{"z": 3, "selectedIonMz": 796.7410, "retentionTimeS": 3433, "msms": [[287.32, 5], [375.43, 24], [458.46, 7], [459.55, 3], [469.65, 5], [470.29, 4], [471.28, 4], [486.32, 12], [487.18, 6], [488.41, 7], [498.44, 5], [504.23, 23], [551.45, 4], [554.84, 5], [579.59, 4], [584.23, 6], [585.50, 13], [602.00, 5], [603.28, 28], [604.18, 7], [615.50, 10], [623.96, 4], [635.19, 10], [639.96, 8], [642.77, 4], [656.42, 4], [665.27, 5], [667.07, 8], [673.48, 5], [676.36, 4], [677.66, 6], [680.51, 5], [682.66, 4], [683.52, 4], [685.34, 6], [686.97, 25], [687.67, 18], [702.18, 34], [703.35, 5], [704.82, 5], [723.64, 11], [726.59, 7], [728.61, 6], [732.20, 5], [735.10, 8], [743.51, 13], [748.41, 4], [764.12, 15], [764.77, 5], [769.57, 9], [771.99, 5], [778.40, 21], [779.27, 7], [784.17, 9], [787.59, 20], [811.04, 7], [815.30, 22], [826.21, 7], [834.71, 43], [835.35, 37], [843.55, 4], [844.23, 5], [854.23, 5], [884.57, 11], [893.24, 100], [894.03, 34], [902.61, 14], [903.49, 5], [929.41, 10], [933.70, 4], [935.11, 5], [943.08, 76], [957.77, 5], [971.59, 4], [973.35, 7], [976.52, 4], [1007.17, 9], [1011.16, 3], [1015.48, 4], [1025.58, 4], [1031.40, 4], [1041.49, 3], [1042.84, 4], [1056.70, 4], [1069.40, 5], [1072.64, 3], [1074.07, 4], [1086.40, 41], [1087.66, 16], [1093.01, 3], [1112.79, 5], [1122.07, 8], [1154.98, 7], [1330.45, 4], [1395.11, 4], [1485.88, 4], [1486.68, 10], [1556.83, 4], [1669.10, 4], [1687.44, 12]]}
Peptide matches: {"SGDAQDQLSAISEALSLVVENNK": 0.99}
Modified residues: none
Molecular formula: C99H166N28O40
Theoretical neutral mass: 2387.1816 Da
Mass error: +8.2 ppm
Share of listed intensity explained: 48%
Cleavages seen: 6 of 22
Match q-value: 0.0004
Neutral mass: 2387.201 Da
Residues the ladder does not order: S1-A10, I11-A14, S16-V18, N21-K23
Annotation:
* 375.43 = y(3)
* 486.32 = y(4)-H2O
* 504.23 = y(4)
* 603.28 = y(5)
* 604.18 = y(5) M+1
* 687.67 = b(14) 2+
* 702.18 = y(6) or b(7)
* 778.40 = b(16)-H2O 2+ or y(15)-H2O 2+
* 787.59 = y(15) 2+ or b(16) 2+
* 815.30 = b(8) or y(7)
* 834.71 = b(17)-H2O 2+ or y(16)-H2O 2+
* 884.57 = b(18)-H2O 2+ or y(8)-H2O
* 893.24 = b(18) 2+
* 902.61 = y(8)
* 903.49 = y(8) M+1
* 943.08 = b(19) 2+
* 973.35 = b(10)
* 1015.48 = y(9)
* 1086.40 = b(11) or y(10)
* 1486.68 = b(15) or y(14)

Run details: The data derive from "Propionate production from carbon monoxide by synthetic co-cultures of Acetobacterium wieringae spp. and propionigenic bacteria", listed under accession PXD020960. Organisms in this study: Acetobacterium wieringae and Anaerotignum neopropionicum DSM 3847. Cell pellets lysed in SDS buffer with sonication; 60 µg protein run shortly on SDS-PAGE, lane cut into four slices, reduced, alkylated, in-gel trypsin digested, C18 cleanup; nanoLC C18 reversed phase, LTQ-Orbitrap XL positive mode, data-dependent CID MS/MS, label-free quantitation. Experimental condition: strain: Acetobacterium wieringae strain JM + Anaerotignum neopropionicum DSM 3847; material: cell pellet; treatment: carbon monoxide with 20 mM acetate; medium: basal medium with 1 mM formate, 0.1 g/L yeast extract, 20 mM acetate, CO/N2/CO2 (50:30:20) headspace; time: day 15; extract: SDS lysate, in-gel trypsin digest; fraction: gel slice 2. The protein sample was treated with trypsin for digestion. Note that fragmentation was by CID. Fragment m/z values are accurate only to about 0.5.